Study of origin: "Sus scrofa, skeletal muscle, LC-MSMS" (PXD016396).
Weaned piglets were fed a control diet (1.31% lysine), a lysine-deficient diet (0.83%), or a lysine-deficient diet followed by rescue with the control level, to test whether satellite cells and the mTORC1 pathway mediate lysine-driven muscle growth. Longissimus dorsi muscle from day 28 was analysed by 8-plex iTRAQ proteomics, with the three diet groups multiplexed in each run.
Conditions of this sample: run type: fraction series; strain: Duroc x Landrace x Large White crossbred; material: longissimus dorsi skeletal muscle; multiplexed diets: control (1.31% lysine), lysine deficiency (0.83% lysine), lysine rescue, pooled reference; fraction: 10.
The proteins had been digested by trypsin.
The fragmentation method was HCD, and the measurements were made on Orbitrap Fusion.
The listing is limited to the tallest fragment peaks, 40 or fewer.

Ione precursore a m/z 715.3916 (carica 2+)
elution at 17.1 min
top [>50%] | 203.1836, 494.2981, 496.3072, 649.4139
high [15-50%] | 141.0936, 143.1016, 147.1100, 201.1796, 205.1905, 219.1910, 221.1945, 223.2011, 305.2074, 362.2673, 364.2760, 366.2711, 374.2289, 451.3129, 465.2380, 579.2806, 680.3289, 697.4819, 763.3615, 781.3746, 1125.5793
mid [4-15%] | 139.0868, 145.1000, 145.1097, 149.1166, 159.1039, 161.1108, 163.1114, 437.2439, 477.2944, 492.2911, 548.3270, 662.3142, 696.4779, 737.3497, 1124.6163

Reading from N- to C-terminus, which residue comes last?
Lysine (K)

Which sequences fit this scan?
[+304.2054]-C[+57.0215]NTTPTK[+304.2054]
Probability: 99%

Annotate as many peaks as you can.
305.2074 (cleaved tag), 437.2439 (a1), 451.3129 (y1), 465.2380 (b1), 579.2806 (b2), 649.4139 (y3), 662.3142 (b3-H2O), 680.3289 (b3), 763.3615 (b4-H2O), 781.3746 (b4)

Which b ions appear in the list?
b1, b2, b3 and b4.

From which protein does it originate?
Titin (A0A480SN35), residues 24857 to 24863 (other genes whose proteins hold it: 18).